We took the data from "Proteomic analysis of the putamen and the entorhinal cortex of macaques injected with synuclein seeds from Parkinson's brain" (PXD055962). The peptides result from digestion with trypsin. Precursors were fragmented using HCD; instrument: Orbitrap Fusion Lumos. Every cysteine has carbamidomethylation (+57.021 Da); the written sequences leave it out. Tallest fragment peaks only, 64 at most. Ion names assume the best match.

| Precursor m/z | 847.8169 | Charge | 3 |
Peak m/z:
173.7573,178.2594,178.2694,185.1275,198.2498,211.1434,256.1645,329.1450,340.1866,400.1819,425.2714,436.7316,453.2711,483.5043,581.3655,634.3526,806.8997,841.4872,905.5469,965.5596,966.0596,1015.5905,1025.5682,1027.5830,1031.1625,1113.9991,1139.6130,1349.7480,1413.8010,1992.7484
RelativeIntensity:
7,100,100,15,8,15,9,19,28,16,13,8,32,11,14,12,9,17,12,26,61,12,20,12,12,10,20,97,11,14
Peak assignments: {"185.13": "b2", "256.16": "b3", "329.15": "internal-AQE", "340.19": "internal-PIE", "400.18": "internal-AAQE", "453.27": "internal-PIEI", "581.37": "internal-PIEIK", "841.49": "y7", "965.56": "y17(2+)", "1025.57": "y9", "1139.61": "y10", "1349.75": "y12"}
Top candidate: IAAQEVPIEIKPINPSPLSQLQR - 0.90
Chemical formula: C114H193N31O34; Precursor error: -1.5 ppm; Explained intensity: 42%; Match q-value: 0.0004; Residues whose order the peaks leave open: I1-A2, Q4-V6, P7-K11, P12-I13, P15-S16, P17-R23